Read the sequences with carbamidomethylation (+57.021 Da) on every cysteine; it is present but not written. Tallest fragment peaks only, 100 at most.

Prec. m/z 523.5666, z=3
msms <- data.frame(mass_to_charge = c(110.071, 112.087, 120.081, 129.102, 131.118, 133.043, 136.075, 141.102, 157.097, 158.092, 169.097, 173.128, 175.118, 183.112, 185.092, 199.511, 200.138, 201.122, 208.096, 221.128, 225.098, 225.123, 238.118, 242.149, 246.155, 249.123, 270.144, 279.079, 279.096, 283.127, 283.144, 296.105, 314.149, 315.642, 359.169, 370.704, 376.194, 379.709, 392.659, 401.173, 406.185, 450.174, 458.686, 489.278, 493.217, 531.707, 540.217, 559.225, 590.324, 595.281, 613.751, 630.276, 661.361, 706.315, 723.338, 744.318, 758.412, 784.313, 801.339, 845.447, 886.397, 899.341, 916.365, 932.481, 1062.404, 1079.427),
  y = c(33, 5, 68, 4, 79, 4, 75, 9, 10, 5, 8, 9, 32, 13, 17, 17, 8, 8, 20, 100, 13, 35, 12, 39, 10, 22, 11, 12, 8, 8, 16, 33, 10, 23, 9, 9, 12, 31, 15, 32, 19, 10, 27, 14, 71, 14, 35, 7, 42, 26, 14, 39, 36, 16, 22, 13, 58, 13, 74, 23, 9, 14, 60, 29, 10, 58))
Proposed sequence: LQTFYDGNHSCAR [very high, 99%]
Molecular formula: C66H97N21O22S
Share of listed intensity explained: 60%
Bond coverage: 11 of 12
Source protein: S-methyl-5'-thioadenosine phosphorylase (MTAP, Q3MHF7)
Order taken from the database: L1-Q2
Fragment matches: 110.071 [Imm-H] | 112.087 [Imm-R-NH3] | 120.081 [Imm-F] | 133.043 [Imm-C(cam)] | 136.075 [Imm-Y] | 158.092 [y1-NH3] | 175.118 [y1] | 221.128 [internal TF-CO] | 225.098 [internal HS] | 225.123 [b2-NH3] | 242.149 [b2] | 246.155 [y2] | 249.123 [internal TF] | 279.096 [internal YD] | 315.642 [y5++] | 392.659 [y7-NH3++] | 401.173 [y7++] | 406.185 [y3] | 450.174 [y8-NH3++] | 458.686 [y8++] | 493.217 [y4] | 531.707 [y9-NH3++] | 540.217 [y9++] | 613.751 [y10++] | 630.276 [y5] | 744.318 [y6] | 784.313 [y7-NH3] | 801.339 [y7] | 899.341 [y8-NH3] | 916.365 [y8] | 1062.404 [y9-NH3] | 1079.427 [y9]
Probably mixed in: LSSPATLNSR, 2+, precursor 523.28. Ions: 201.122 [b2] | 376.194 [y3] | 489.278 [y4] | 590.324 [y5] | 661.361 [y6] | 758.412 [y7] | 845.447 [y8] | 932.481 [y9]

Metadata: Sampled organism(s): Bos taurus. The sample: strain: TBL20 (BL20 infected with Theileria annulata Hissar); material: extracellular vesicles from culture supernatant; treatment: Theileria annulata infection; time: 12 hours conditioning; medium: RPMI with 20% EV-depleted fetal calf serum; extract: ultracentrifugation EV pellet, tryptic digest. Proteolytic enzyme: trypsin. Instrument used: Q Exactive.